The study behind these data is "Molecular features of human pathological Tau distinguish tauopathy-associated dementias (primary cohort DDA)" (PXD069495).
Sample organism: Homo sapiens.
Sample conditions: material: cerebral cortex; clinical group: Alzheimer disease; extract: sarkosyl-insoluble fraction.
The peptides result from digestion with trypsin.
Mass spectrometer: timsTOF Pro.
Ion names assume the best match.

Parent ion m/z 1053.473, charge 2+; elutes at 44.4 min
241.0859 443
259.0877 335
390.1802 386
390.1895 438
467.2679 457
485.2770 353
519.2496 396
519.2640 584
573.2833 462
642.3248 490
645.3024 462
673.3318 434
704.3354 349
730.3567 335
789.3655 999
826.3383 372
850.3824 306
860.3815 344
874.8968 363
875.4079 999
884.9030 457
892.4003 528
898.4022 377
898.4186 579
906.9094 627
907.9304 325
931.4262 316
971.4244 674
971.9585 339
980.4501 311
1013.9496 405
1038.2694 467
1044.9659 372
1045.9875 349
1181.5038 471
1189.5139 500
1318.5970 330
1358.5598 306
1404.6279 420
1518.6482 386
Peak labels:
y3 +IEE 390.1895
y6 +GPT 645.3024
y8 +SG 789.3655
b5 519.2496
b7 +PG 673.3318
b8 +G 730.3567
b11 +GSG 931.4262
b15 1189.5139
b18 +GAS 1404.6279
b20 +GG 1518.6482
y2-18 259.0877
y17-18 1358.5598
b12-17 971.4244
parent-17(2+) 1044.9659
Candidate peptides:
1) LYQGGPGGGSGGGGSGASGGPTIEE (prob. 90%)
Molecular formula: C86H132N26O36
Explained intensity: 36%
Neutral mass: 2104.931 Da
Termini: one end was not made by the enzyme
Order not shown by the fragments: L1-G5, P6-G7, G9-G11, G12-S15, G16-A17, P21-T22, I23-E25